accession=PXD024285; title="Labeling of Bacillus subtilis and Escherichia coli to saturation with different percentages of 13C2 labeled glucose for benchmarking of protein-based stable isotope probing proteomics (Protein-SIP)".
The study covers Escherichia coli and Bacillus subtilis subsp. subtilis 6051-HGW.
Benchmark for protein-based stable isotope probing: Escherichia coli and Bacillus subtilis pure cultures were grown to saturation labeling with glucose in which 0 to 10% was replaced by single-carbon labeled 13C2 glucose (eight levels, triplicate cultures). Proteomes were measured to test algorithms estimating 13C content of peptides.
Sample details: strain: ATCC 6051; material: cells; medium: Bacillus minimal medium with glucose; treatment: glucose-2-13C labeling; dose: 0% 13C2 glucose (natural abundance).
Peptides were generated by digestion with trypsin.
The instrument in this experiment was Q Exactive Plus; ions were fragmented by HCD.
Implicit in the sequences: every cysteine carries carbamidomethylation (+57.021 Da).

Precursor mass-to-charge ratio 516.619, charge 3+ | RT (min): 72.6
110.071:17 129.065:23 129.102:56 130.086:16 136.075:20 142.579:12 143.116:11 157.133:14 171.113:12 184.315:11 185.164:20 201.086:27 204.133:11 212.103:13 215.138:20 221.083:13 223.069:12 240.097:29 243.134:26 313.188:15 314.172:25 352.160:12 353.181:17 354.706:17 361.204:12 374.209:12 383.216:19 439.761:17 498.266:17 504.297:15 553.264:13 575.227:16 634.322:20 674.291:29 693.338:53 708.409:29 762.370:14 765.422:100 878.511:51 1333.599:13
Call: EQIEAVIGPIHVDK
ID confidence: probable
PTMs: none; Chemical formula: C69H114N18O22
Ions assigned:
110.071 17 Imm-H
129.065 23 none
129.102 56 y_1-H2O
130.086 16 y_1-NH3
136.075 20 none
142.579 12 none
143.116 11 none
157.133 14 none
171.113 12 int(AV)
184.315 11 none
185.164 20 none
201.086 27 int(EA)
204.133 11 none
212.103 13 none
215.138 20 int(IE-CO)
221.083 13 none
223.069 12 none
240.097 29 b_2-H2O
243.134 26 int(IE)
313.188 15 none
314.172 25 int(IEA)
352.160 12 int(HVD)
353.181 17 b_3-H2O
354.706 17 y_6++
361.204 12 y_3
374.209 12 y_7-H2O++
383.216 19 y_7++
439.761 17 y_8++
498.266 17 y_4
504.297 15 none
553.264 13 b_5-H2O
575.227 16 none
634.322 20 none
674.291 29 none
693.338 53 none
708.409 29 y_6
762.370 14 none
765.422 100 y_7
878.511 51 y_8
1333.599 13 none